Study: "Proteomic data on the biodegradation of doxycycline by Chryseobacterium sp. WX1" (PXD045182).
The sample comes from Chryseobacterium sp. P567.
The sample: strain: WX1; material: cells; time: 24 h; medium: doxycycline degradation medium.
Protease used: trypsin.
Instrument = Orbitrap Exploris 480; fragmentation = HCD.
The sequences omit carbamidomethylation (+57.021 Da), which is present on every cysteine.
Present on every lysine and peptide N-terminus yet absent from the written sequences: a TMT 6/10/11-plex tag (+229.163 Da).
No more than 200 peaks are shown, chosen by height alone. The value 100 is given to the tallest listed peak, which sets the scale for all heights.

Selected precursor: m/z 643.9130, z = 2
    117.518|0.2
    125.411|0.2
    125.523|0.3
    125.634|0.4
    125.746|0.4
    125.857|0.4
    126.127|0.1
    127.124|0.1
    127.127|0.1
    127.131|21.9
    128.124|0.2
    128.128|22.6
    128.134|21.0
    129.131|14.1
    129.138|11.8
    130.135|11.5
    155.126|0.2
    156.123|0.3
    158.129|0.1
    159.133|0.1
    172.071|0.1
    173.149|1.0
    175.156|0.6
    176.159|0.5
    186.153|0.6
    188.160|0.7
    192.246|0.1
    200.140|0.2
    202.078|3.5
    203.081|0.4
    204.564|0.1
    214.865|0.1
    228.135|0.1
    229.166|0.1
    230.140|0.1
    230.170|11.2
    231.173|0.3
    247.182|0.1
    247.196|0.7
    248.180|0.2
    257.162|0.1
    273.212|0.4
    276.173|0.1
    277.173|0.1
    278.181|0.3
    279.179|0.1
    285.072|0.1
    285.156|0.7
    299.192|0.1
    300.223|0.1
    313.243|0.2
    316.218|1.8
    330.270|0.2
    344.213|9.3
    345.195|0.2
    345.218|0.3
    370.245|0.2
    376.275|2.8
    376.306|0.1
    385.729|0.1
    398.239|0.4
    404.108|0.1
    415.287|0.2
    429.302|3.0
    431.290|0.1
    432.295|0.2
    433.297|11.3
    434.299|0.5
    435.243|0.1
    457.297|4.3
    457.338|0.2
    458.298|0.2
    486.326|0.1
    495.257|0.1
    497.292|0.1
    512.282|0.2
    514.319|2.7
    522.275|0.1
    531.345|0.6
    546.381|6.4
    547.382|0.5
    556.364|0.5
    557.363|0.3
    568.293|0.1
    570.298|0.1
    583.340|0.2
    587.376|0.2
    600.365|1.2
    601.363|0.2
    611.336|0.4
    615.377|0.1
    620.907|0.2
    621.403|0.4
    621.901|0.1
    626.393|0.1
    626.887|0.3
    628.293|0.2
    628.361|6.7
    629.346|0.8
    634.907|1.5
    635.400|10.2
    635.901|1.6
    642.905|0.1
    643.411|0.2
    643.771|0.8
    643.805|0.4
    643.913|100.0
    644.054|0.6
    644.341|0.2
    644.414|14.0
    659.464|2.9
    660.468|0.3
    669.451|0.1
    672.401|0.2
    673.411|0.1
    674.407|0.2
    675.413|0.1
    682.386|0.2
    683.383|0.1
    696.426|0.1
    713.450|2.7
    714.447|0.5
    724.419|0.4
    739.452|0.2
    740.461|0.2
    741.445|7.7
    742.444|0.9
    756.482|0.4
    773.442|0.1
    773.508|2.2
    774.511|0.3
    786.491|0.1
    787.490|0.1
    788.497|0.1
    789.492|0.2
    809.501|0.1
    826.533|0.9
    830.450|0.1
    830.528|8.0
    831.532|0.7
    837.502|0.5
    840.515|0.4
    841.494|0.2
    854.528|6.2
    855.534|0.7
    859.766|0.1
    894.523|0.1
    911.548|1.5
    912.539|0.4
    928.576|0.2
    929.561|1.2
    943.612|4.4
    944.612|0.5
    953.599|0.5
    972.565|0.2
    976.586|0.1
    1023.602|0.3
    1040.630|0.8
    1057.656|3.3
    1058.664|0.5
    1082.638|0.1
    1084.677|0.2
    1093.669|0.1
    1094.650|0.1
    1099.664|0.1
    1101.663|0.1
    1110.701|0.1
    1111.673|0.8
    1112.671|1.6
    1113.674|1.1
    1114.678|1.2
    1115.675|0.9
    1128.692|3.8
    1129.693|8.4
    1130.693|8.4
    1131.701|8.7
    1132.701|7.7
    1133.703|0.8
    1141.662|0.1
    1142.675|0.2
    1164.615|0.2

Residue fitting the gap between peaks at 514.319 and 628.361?
The gap amounts to 114.042; the matching residue is asparagine (N) at residue mass 114.043.

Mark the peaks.
tag reporter (126.127); tag reporter (127.124); tag reporter (127.127); tag reporter (127.131); tag reporter (128.124); tag reporter (128.128); tag reporter (128.134); tag reporter (129.131); tag reporter (129.138); tag reporter (130.135); internal GN (172.071); internal NL-CO (200.140); internal NL (228.135); cleaved tag (230.170); cleaved tag isotope (231.173); internal LGN (285.156); a1 (316.218); b1 (344.213); b1 isotope (345.218); y1 (376.275); internal LGNL (398.239); y2-H2O (415.287); a2 (429.302); y2 (433.297); y2 isotope (434.299); b2 (457.297); b2 isotope (458.298); a3 (486.326); b3-NH3 (497.292); b3 (514.319); y3 (546.381); y3 isotope (547.382); a4 (600.365); a4 isotope (601.363); b4-NH3 (611.336); b4 (628.361); p-H2O^2+ (634.907); p-NH3^2+ (635.400); p-NH3^2+ isotope (635.901); p^2+ (643.913); p^2+ isotope (644.414); y4 (659.464); y4 isotope (660.468); a5 (713.450); a5 isotope (714.447); b5-NH3 (724.419); b5 (741.445); b5 isotope (742.444); y5-NH3 (756.482); y5 (773.508); y5 isotope (774.511); a6 (826.533); y6 (830.528); y6 isotope (831.532); b6-NH3 (837.502); b6 (854.528); b6 isotope (855.534); b7-NH3 (894.523); b7 (911.548); y7 (943.612); y7 isotope (944.612)

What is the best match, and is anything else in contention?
{"NLGNLIGK": 0.99}

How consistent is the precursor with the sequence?
Error in ppm: -0.7 (calculated m/z 643.9135).

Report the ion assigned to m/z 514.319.
The peak at m/z 514.319 comes from b3, that is, the first 3 residues (NLG), charge 1+.

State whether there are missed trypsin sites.
Count: 0.

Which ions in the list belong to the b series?
b1, b2, b3, b4, b5, b6 and b7.